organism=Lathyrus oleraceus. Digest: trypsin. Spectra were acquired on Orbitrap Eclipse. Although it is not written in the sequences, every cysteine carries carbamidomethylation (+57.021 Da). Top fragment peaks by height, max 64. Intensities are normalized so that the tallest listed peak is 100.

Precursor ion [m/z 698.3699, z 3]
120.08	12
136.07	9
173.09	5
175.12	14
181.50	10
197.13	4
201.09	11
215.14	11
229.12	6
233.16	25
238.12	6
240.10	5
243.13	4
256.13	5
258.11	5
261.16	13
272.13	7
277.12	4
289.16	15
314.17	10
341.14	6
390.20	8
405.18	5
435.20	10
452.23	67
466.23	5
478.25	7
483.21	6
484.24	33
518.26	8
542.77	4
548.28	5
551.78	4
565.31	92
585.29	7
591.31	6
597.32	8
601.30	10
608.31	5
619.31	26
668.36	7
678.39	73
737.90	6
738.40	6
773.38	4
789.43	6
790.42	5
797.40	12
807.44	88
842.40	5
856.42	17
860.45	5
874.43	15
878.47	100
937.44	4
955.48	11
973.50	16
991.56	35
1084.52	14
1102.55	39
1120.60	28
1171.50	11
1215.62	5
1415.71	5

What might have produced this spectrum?
LFEQTPGTVEIAEIIYNR
Match probability: 0.99

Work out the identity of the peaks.
y(7) = 878.47, y(4) = 565.31, y(6) = 807.44, y(5) = 678.39, y(3) = 452.23, b(10) = 1102.55, y(8) = 991.56, internal PGTVE = 484.24, y(9) = 1120.60, b(5) = 619.31, a(2) = 233.16, b(8)-H2O = 856.42, b(9) = 973.50, y(2) = 289.16, b(8) = 874.43, y(1) = 175.12, b(10)-H2O = 1084.52, b(2) = 261.16, Imm-F = 120.08, internal AE = 201.09, internal EI-CO = 215.14, b(9)-H2O = 955.48, b(5)-H2O = 601.30, internal EIA = 314.17, y(3)-NH3 = 435.20, Imm-Y = 136.07, b(4) = 518.26, internal PGTVEI = 597.32, b(3) = 390.20, y(2)-NH3 = 272.13, internal VE = 229.12, y(6)-H2O = 789.43, y(13)^2 isotope = 738.40, a(5) = 591.31, internal TPG-H2O = 238.12, y(13)^2 = 737.90, internal FEQ = 405.18, internal EQ = 258.11, b(11) = 1215.62, internal EQ-H2O = 240.10, y(4)-NH3 = 548.28, internal AE-CO = 173.09, b(13) = 1415.71, y(6)-NH3 = 790.42, internal TPG = 256.13, internal EI = 243.13, b(7) = 773.38, internal FE = 277.12